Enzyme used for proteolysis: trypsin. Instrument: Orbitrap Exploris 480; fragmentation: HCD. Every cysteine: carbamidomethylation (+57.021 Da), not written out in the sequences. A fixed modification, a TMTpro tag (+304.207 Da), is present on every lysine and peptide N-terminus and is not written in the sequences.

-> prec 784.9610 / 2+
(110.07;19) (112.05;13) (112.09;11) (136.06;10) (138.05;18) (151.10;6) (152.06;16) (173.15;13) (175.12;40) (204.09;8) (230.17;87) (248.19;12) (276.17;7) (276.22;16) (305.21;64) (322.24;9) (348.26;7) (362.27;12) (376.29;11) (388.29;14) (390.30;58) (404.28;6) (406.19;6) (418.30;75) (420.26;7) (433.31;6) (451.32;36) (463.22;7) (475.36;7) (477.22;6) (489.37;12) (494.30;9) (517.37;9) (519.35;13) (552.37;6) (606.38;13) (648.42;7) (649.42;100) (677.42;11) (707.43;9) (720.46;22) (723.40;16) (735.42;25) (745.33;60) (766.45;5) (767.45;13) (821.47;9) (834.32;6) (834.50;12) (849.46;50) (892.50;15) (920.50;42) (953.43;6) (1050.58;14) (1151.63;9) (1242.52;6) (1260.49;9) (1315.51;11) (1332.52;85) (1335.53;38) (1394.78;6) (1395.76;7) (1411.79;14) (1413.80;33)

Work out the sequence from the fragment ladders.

The precursor's neutral mass is 1567.907 Da, given m/z 784.9610 and charge 2+.

y ladder from the C-terminus, baseline water + proton = 19.018:
y1 451.32: +432.30 = K(+304.21)
y2 552.37: +101.05 = T
y3 649.42: +97.05 = P
y4 720.46: +71.04 = A
y5 834.50: +114.04 = N
y7 1050.58: +216.08 = possibly D + T, or E + S
y8 1151.63: +101.05 = T
Between the last y ion and the whole peptide (MH+): 417.28 = L/I with the terminal +304.21

b-ion series, N-terminus onward, starting at 1.007 (a proton):
b1 418.30: +417.29 = L/I with the terminal +304.21
b2 519.35: +101.05 = T
b3 606.38: +87.03 = S
b4 735.42: +129.04 = E
b5 849.46: +114.04 = N
b6 920.50: +71.04 = A
From the end of the b ladder to the whole peptide (MH+, less water): 630.40 = an unassigned stretch

It matches ITSENAPTK, which is 1567.907 Da by calculation. The steps do not tell L from I, so the letters chosen there are not shown by the ladders.

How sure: almost certain
Peak assignments: 305.21 (intact tag), 390.30 (a1), 418.30 (b1), 433.31 (y1-H2O), 451.32 (y1), 519.35 (b2), 552.37 (y2), 606.38 (b3), 649.42 (y3), 707.43 (a4), 720.46 (y4), 735.42 (b4), 821.47 (a5), 834.50 (y5), 849.46 (b5), 892.50 (a6), 920.50 (b6), 1050.58 (y7), 1151.63 (y8)